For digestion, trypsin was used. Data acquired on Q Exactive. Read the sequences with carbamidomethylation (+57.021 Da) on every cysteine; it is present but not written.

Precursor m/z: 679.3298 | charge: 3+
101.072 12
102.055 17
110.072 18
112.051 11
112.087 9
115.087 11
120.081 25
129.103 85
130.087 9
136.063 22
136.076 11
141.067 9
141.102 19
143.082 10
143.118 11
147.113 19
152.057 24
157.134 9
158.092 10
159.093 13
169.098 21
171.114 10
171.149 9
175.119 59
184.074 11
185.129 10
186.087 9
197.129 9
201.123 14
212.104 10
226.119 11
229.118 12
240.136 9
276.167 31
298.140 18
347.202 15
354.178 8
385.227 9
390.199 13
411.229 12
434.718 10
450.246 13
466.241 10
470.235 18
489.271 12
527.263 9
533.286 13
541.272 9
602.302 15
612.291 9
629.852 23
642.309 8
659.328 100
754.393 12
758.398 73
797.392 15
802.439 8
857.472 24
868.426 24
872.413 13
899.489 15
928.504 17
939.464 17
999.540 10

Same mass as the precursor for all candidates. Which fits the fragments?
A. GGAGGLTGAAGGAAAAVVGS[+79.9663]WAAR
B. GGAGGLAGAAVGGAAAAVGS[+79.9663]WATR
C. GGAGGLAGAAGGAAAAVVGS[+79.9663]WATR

C
How many b and y ions does each candidate match? 3 for A, 6 for B and 9 for C.

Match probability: 99%
Identified fragments: imm R-17 (112.087); internal AA-28 (115.087); internal AA (143.082); internal GL-28 (143.118); internal LA-28 (157.134); a3 (158.092); imm W (159.093); internal GL (171.114); y1 (175.119); internal LA (185.129); b3 (186.087); y2 (276.167); y3 (347.202); b7-18 (466.241); y4 (533.286); b8 (541.272); y5-98 (602.302); y6-98 (659.328); y7-98 (758.398); b12 (797.392); b13 (868.426); y9-98 (928.504); b14 (939.464); y10-98 (999.540)